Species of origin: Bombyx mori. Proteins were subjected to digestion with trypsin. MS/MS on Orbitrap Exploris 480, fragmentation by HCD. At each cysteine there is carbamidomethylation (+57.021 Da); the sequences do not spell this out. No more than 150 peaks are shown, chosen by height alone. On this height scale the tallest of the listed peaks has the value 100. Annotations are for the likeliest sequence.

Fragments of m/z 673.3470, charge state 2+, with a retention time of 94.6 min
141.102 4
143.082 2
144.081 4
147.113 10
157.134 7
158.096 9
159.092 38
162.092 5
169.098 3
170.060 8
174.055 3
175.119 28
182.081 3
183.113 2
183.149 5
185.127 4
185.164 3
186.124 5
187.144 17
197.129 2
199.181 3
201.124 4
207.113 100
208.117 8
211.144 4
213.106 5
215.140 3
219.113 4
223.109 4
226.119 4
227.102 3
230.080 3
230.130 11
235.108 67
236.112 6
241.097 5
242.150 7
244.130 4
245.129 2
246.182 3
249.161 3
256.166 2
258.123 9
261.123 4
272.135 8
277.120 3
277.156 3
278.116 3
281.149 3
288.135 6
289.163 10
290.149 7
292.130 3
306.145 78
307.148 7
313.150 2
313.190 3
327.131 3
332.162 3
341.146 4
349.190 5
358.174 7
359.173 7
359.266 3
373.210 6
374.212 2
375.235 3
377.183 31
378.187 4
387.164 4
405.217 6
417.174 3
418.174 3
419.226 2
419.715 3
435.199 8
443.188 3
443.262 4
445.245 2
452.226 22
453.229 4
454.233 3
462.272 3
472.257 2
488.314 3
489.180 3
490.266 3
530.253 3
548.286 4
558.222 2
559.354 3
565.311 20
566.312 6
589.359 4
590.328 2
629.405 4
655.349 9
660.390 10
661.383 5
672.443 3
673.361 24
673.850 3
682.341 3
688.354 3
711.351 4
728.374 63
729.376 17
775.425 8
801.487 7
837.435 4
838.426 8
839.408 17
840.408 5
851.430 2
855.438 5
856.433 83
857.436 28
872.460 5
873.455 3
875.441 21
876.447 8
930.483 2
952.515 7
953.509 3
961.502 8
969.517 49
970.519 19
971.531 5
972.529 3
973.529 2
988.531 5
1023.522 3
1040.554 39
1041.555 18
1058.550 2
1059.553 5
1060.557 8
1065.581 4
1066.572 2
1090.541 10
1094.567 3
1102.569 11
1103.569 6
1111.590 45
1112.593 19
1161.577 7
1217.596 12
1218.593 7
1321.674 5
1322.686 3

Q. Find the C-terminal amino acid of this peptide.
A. R (arginine).

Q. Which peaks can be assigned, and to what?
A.
| m/z | ion |
|---|---|
| 175.119 | y1 |
| 289.163 | y2 |
| 452.226 | y3 |
| 565.311 | y4 |
| 728.374 | y5 |
| 856.433 | y6 |
| 969.517 | y7 |
| 1040.554 | y8 |
| 1111.590 | y9 |
| 235.108 | b2 |
| 306.145 | b3 |
| 377.183 | b4 |
| 490.266 | b5 |
| 272.135 | y2-NH3 |
| 435.199 | y3-NH3 |
| 548.286 | y4-NH3 |
| 711.351 | y5-NH3 |
| 839.408 | y6-NH3 |
| 1023.522 | y8-NH3 |
| 1094.567 | y9-NH3 |
| 288.135 | b3-H2O |
| 359.173 | b4-H2O |
| 472.257 | b5-H2O |
| 207.113 | a2 |
| 349.190 | a4 |
| 462.272 | a5 |
| 143.082 | internal-AA |
| 157.134 | internal-AI-CO |
| 185.127 | internal-AI |
| 219.113 | internal-FA |
| 242.150 | internal-IQ |
| 249.161 | internal-YL-CO |
| 256.166 | internal-AAI |
| 277.156 | internal-YL |
| 278.116 | internal-YN |
| 290.149 | internal-FAA |
| 292.130 | internal-QY |
| 208.117 | a2 iso1 |
| 236.112 | b2 iso1 |
| 307.148 | b3 iso1 |
| 378.187 | b4 iso1 |
| 453.229 | y3 iso1 |
| 566.312 | y4 iso1 |
| 729.376 | y5 iso1 |
| 840.408 | y6-NH3 iso1 |
| 857.436 | y6 iso1 |
| 970.519 | y7 iso1 |
| 971.531 | y7 iso2 |
| 972.529 | y7 iso3 |
| 1041.555 | y8 iso1 |
| 1112.593 | y9 iso1 |

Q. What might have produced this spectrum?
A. SFAAIQYLYNR
Reliability: very high, 99%
Probable second peptide in the scan: WAEWDATELVK (2+), giving y1 147.113, y2 246.182, b2 258.123, y3 359.266, b3 387.164, y5 589.359, y6 660.390, y7 775.425, y8 961.502, y9 1090.541, y10 1161.577